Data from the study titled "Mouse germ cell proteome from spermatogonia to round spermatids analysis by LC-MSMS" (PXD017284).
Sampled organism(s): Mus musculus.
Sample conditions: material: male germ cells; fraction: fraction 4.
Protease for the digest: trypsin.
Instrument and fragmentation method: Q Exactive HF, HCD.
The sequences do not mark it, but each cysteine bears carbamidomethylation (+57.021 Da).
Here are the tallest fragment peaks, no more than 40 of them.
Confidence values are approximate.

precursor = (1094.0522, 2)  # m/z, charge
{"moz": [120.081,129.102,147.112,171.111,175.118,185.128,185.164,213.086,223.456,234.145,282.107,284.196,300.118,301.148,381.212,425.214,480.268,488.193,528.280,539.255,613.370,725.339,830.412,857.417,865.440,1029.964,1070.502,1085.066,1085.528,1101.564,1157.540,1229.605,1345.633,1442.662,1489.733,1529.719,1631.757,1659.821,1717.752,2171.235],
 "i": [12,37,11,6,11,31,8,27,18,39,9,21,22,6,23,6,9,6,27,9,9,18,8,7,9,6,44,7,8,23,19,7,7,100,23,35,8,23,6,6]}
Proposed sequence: KNITRPFEDQTSLEFFSK (highly likely, 90%)
Calculated monoisotopic mass: 2186.1008 Da | Intensity explained: 34% | Protein's organism: Mus musculus | Observed mass: 2186.090 Da
Matched peaks: 120.081 (F immonium) | 129.102 (y1-H2O) | 147.112 (y1) | 234.145 (y2) | 381.212 (y3) | 528.280 (y4) | 613.370 (b5) | 830.412 (b14(2+)) | 857.417 (y14-NH3(2+)) | 1085.066 (p-H2O(2+)) | 1085.528 (p-NH3(2+)) | 1101.564 (b9) | 1229.605 (b10) | 1659.821 (b14)